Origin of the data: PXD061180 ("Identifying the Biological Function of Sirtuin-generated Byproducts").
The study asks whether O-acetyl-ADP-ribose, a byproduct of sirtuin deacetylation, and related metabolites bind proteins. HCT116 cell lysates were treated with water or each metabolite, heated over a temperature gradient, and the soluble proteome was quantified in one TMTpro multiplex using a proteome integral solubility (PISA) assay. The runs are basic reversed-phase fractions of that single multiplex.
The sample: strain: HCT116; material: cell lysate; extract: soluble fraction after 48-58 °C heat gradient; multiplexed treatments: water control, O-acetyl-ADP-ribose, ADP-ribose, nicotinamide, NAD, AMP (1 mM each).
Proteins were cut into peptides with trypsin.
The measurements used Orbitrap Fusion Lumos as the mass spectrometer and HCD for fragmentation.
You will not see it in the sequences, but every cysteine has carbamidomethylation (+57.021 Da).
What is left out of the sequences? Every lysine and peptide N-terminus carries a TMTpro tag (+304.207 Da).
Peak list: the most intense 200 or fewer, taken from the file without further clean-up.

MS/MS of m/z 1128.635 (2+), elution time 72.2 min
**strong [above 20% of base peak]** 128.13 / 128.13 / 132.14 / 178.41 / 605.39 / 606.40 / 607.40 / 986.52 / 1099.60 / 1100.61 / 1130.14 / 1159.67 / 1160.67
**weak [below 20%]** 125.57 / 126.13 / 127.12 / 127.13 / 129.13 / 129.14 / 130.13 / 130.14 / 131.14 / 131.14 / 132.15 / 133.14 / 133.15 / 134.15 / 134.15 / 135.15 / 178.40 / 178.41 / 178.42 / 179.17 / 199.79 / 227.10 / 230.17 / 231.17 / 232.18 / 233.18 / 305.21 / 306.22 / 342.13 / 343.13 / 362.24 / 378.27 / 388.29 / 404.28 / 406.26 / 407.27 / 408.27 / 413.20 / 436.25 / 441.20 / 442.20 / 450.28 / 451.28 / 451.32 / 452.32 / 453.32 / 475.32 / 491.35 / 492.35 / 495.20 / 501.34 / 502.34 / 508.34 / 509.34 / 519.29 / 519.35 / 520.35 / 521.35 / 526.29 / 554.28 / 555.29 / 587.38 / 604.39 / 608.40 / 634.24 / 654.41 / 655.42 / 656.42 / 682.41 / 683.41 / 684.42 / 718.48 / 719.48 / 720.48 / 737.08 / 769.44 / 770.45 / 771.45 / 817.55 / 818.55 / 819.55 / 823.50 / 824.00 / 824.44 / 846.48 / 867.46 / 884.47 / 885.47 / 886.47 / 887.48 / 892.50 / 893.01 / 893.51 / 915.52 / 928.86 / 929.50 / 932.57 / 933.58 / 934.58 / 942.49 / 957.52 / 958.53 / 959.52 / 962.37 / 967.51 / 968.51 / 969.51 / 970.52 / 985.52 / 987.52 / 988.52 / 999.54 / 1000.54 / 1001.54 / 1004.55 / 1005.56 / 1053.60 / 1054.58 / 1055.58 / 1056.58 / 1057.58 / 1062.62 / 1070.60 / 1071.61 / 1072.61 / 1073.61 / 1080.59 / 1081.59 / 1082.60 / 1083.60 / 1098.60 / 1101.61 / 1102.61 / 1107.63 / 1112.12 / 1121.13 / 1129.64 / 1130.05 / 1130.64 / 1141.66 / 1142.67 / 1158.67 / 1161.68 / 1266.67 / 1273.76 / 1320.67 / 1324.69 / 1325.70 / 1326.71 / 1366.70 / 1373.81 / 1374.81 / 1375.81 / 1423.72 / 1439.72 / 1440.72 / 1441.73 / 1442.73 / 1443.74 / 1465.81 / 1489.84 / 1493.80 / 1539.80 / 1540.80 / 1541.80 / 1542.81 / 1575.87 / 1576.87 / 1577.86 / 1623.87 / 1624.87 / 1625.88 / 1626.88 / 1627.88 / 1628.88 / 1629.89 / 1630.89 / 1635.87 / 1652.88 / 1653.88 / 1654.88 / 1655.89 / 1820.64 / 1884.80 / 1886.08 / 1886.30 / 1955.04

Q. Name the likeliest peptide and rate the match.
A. TLYSDTIPEDVLPGK (99%)

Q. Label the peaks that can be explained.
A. tag reporter = 126.13, tag reporter = 127.12, tag reporter = 127.13, tag reporter = 128.13, tag reporter = 128.13, tag reporter = 129.13, tag reporter = 129.14, tag reporter = 130.13, tag reporter = 130.14, tag reporter = 131.14, tag reporter = 131.14, tag reporter = 132.14, tag reporter = 132.15, tag reporter = 133.14, tag reporter = 133.15, tag reporter = 134.15, tag reporter = 134.15, tag reporter = 135.15, tag ion = 305.21, tag ion M+1 = 306.22, int PED = 342.13, int PED M+1 = 343.13, a1 = 378.27, b1 = 406.26, b1 M+1 = 407.27, b1 M+2 = 408.27, int PEDV = 441.20, int PEDV M+1 = 442.20, y1 = 451.32, y1 M+1 = 452.32, y1 M+2 = 453.32, a2 = 491.35, b2-18 = 501.34, b2-18 M+1 = 502.34, y2 = 508.34, y2 M+1 = 509.34, b2 = 519.35, b2 M+1 = 520.35, b2 M+2 = 521.35, int PEDVL = 554.28, int PEDVL M+1 = 555.29, y3-18 = 587.38, y3 = 605.39, y3 M+1 = 606.40, y3 M+2 = 607.40, y3 M+3 = 608.40, a3 = 654.41, a3 M+1 = 655.42, a3 M+2 = 656.42, b3 = 682.41, b3 M+1 = 683.41, b3 M+2 = 684.42, y4 = 718.48, b4 = 769.44, y5 = 817.55, b5 = 884.47, y6 = 932.57, a6 = 957.52, b6-18 = 967.51, b6 = 985.52, a7 = 1070.60, a7 M+1 = 1071.61, a7 M+2 = 1072.61, a7 M+3 = 1073.61, b7-18 = 1080.59, b7 = 1098.60, y8 = 1158.67, b9 = 1324.69, b10 = 1439.72

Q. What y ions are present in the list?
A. y1, y2, y3, y4, y5, y6 and y8.

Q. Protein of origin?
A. Protocadherin Fat 1 (FAT1, Q14517), residues 3026 to 3040.

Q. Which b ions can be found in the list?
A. b1, b2, b3, b4, b5, b6, b7, b9 and b10.

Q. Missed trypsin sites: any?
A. Zero.